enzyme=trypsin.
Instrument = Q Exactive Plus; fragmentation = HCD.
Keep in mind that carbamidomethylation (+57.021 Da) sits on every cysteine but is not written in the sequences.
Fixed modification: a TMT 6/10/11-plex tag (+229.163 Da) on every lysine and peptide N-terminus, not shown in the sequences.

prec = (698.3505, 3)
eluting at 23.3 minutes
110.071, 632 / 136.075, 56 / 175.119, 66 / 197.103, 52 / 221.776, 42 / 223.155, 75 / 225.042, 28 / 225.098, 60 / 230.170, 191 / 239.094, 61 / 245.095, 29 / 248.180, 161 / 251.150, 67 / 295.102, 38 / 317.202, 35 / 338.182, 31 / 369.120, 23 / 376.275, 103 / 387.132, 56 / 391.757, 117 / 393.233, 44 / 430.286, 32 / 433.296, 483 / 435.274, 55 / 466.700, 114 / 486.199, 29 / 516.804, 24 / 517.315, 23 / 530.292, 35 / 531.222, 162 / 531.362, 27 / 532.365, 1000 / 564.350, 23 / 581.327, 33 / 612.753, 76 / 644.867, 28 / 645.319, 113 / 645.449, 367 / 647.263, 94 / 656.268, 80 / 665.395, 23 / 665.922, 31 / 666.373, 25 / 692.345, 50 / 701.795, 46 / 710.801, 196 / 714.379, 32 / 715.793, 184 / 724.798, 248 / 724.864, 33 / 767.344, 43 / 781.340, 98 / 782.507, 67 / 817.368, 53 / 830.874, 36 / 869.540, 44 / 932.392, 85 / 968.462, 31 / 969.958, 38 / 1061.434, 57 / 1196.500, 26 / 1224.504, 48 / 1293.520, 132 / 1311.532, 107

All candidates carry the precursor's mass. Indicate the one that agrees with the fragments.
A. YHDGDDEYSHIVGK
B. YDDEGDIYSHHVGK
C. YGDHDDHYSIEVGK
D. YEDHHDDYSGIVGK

It's A: YHDGDDEYSHIVGK.

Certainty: 99%
Assignments:
110.071 → imm(H)
136.075 → imm(Y)
197.103 → int(SH-CO)
223.155 → int(HI-CO)
225.098 → int(SH)
230.170 → intact tag
251.150 → int(HI)
338.182 → int(SHI)
376.275 → y1
391.757 → y5²⁺
393.233 → b1
433.296 → y2
435.274 → y6²⁺
466.700 → b6²⁺
516.804 → y7²⁺
530.292 → b2
531.222 → b7²⁺
532.365 → y3
581.327 → y8²⁺
612.753 → b8²⁺
645.319 → b3
645.449 → y4
647.263 → b9-H2O²⁺
656.268 → b9²⁺
692.345 → parent-H2O³⁺
715.793 → b10-H2O²⁺
724.798 → b10²⁺
724.864 → y11²⁺
781.340 → b11²⁺
782.507 → y5
817.368 → b5
830.874 → b12²⁺
869.540 → y6
932.392 → b6
1061.434 → b7
1196.500 → a8
1224.504 → b8
1293.520 → b9-H2O
1311.532 → b9